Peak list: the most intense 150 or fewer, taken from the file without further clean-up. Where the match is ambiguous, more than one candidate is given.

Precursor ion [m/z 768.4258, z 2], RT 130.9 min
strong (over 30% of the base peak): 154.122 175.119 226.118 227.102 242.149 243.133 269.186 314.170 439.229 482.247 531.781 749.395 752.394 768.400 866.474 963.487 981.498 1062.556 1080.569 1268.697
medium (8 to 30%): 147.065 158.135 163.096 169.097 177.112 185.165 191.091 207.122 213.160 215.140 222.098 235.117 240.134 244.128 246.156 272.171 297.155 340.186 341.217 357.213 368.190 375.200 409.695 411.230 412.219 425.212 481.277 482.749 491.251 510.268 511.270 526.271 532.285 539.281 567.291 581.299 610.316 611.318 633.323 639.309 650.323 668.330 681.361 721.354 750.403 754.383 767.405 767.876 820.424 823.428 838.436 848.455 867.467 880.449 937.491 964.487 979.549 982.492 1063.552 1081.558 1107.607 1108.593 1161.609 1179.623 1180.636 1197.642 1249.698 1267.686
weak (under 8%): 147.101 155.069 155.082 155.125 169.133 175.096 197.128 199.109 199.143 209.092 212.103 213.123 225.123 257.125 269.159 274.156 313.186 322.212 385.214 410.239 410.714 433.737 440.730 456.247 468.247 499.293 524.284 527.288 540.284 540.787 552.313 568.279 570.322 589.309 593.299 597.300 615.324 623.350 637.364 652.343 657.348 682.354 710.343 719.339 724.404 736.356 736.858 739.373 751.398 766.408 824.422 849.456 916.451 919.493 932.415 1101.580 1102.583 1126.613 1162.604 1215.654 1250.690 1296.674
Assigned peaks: 244.13 [y_2], 357.21 [y_3], 243.13 [b_2], 314.17 [b_3], 411.23 [b_4], 468.25 [b_5], 539.28 [b_6], 610.32 [b_7], 681.36 [b_8], 752.39 [b_9], 823.43 [b_10], 880.45 [b_11], 981.50 [b_12], 1080.57 [b_13], 1179.62 [b_14], 226.12 [y_2-H2O], 227.10 [y_2-NH3], 340.19 [y_3-NH3], 979.55 [y_11-H2O], 1107.61 [y_13-H2O], 1108.59 [y_13-NH3], 225.12 [b_2-H2O], 963.49 [b_12-H2O], 1062.56 [b_13-H2O], 1161.61 [b_14-H2O], 215.14 [a_2], 297.16 [APGA internal], 341.22 [VLQ internal], 368.19 [PGAAA internal], 439.23 [PGAAAA internal], 540.28 [b_6 isotope], 611.32 [b_7 isotope], 964.49 [b_12-H2O isotope], 1063.55 [b_13-H2O isotope], 1162.60 [b_14-H2O isotope], 1180.64 [b_14 isotope]
Proposed sequence: LEAPGAAAAAGTVVLQP (confidence 99%)
Modifications: none
Error: +1.0 ppm
Intensity explained: 36%
Bonds covered: 14 of 16
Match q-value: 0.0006
From protein: Selenide, water dikinase (CHLRE_13g562501v5, A0A2K3CZ09)
Location: 434-450
Precursor neutral mass: 1534.837 Da

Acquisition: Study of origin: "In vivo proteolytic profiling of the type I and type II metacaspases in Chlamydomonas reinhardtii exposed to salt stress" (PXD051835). The sample was prepared from Chlamydomonas reinhardtii. Conditions of this sample: material: cells; extract: N-terminal peptides enriched by strong cation exchange; mix: wild type (light label) and metacaspase mutant (heavy label). The peptides come from proteins digested with trypsin. Peptides were fragmented with HCD and the spectra were recorded on Q Exactive HF.